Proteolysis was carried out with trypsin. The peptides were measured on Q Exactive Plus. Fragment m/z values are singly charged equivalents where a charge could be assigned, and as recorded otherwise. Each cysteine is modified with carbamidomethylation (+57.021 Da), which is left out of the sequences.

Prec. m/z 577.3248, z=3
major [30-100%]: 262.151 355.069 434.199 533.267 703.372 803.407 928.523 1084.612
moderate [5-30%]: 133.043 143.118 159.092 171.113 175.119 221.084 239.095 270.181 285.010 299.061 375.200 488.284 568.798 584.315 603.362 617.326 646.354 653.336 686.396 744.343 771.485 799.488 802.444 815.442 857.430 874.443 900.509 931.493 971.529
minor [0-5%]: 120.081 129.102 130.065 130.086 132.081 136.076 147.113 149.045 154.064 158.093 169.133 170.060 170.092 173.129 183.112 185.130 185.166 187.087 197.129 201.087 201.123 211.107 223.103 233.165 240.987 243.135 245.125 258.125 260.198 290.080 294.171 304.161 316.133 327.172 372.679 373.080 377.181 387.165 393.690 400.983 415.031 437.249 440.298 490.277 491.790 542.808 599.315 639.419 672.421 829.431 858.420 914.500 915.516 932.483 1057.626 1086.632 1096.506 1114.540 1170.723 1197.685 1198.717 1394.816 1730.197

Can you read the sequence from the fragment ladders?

With m/z 577.3248 and charge 3+, the precursor has a neutral mass of 1728.953 Da.

From the C-terminus, the y series, with water plus one proton (19.018) as its origin:
y1 175.119: +156.101 = R
y2 262.151: +87.032 = S
y3 377.181: +115.030 = D
y4 434.199: +57.018 = G
y5 533.267: +99.068 = V
y6 646.354: +113.087 = L/I
y7 703.372: +57.018 = G
y8 802.444: +99.072 = V
y9 931.493: +129.049 = E
Gap from the last y ion to MH+: 798.47 = unidentified residues

b series, N-terminal residue first, counted from a proton (1.007):
b2 171.113: +170.106 = possibly A + V, or G + L/I (order not shown)
b4 440.298: +269.185 = possibly L/I + R (order not shown)
b5 603.362: +163.064 = Y
b7 799.488: +196.126 = possibly P + V (order not shown)
b8 928.523: +129.035 = E
b? 1084.612: +156.089 = possibly R, or G + V (order not shown)
b? 1197.685: +113.073 = L/I

Combined: (170.106 Da)(269.185 Da)Y(196.126 Da)EVGLVGDSR. These steps give only the mass of each gap. Any L could be I.

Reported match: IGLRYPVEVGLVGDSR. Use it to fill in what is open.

IG accounts for the 170.106 gap (calc. 170.106).
LR accounts for the 269.185 gap (calc. 269.185).
PV accounts for the 196.126 gap (calc. 196.121).
Whole peptide: calculated 1728.952 Da, measured 1728.953.

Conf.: 99%
Peak identities: 262.15 = y2 | 928.52 = b8 | 533.27 = y5 | 703.37 = y7 | 434.20 = y4 | 1084.61 = b10 | 771.49 = a7 | 799.49 = b7 | 646.35 = y6 | 175.12 = y1 | 802.44 = y8 | 143.12 = a2 | 603.36 = b5 | 931.49 = y9 | 171.11 = b2 | 270.18 = int. VGL | 158.09 = y1-NH3 | 1197.69 = b11 | 377.18 = y3 | 197.13 = int. PV | 245.13 = y2-NH3 | 440.30 = b4 | 169.13 = int. PV-CO | 490.28 = int. GLRY | 136.08 = Y immonium | 542.81 = b10 2+